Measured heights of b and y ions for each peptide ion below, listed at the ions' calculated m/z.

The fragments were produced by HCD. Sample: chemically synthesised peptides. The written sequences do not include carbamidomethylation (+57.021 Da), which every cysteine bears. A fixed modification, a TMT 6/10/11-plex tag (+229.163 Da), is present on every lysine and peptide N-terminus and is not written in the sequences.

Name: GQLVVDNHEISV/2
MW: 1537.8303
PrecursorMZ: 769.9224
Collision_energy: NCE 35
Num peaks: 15
205.1183 50 y2
287.1917 30 b1
415.2502 90 b2
528.3343 240 b3
546.8036 739 b8^2+
584.3038 30 y5
611.3249 999 b9^2+
627.4027 410 b4
667.8669 120 b10^2+
698.3468 10 y6
711.3829 50 b11^2+
726.4711 200 b5
841.4981 450 b6
955.5410 729 b7
1092.6000 30 b8

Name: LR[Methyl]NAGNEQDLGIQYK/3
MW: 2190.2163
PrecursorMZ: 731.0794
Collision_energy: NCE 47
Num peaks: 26
257.1891 60 b2^2+
270.1732 20 y2^2+
314.2106 80 b3^2+
343.2543 240 b1
349.7292 40 b4^2+
376.2757 999 y1
378.2399 60 b5^2+
435.2614 240 b6^2+
499.7827 310 b7^2+
513.3710 50 b2
539.3391 679 y2
563.8120 180 b8^2+
621.3254 819 b9^2+
627.4139 30 b3
667.3976 350 y3
677.8674 30 b10^2+
698.4510 20 b4
706.3782 20 b11^2+
755.4725 50 b5
780.4817 40 y4
837.5032 110 y5
869.5154 100 b6
950.5872 20 y6
998.5580 90 b7
1241.6436 170 b9
1411.7491 30 b11

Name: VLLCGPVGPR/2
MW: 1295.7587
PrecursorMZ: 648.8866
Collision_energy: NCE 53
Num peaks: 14
175.1190 380 y1
272.1717 110 y2
329.1932 140 y3
329.2386 959 b1
428.2616 40 y4
442.3227 999 b2
525.3143 100 y5
555.4067 340 b3
582.3358 110 y6
715.4374 150 b4
742.3665 50 y7
772.4589 190 b5
855.4506 20 y8
968.5346 20 y9

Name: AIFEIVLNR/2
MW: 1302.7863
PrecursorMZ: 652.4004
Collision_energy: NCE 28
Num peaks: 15
175.1190 869 y1
289.1619 110 y2
301.2073 999 b1
402.2459 260 y3
414.2914 789 b2
501.3144 120 y4
561.3598 170 b3
614.3984 729 y5
690.4024 869 b4
743.4410 150 y6
803.4865 440 b5
890.5094 400 y7
902.5549 450 b6
1003.5935 320 y8
1129.6819 180 b8

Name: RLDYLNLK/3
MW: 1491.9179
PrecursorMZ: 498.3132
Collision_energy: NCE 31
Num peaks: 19
193.6393 20 b1^2+
245.1835 10 y2^2+
302.2050 10 y3^2+
307.6948 999 b3^2+
376.2757 240 y1
389.2265 100 b4^2+
445.7685 120 b5^2+
489.3598 160 y2
499.3554 20 b2
502.7899 170 b6^2+
559.3320 50 b7^2+
603.4027 220 y3
614.3823 60 b3
716.4868 60 y4
777.4457 30 b4
879.5501 310 y5
890.5297 30 b5
1004.5726 30 b6
1117.6567 10 b7

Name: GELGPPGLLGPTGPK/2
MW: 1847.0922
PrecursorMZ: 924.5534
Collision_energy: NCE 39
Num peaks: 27
287.1917 160 b1
376.2757 180 y1
416.2343 999 b2
473.3285 529 y2
529.3184 529 b3
530.3500 549 y3
583.3608 50 y10^2+
586.3398 849 b4
631.3976 90 y4
631.8871 250 y11^2+
683.3926 210 b5
728.4504 450 y5
780.4453 20 b6
785.4719 739 y6
837.4668 310 b7
898.5559 340 y7
950.5508 370 b8
1011.6400 60 y8
1063.6349 240 b9
1068.6615 70 y9
1120.6564 140 b10
1165.7142 190 y10
1262.7670 180 y11
1318.7568 30 b12
1319.7885 130 y12
1375.7783 30 b13
1432.8726 30 y13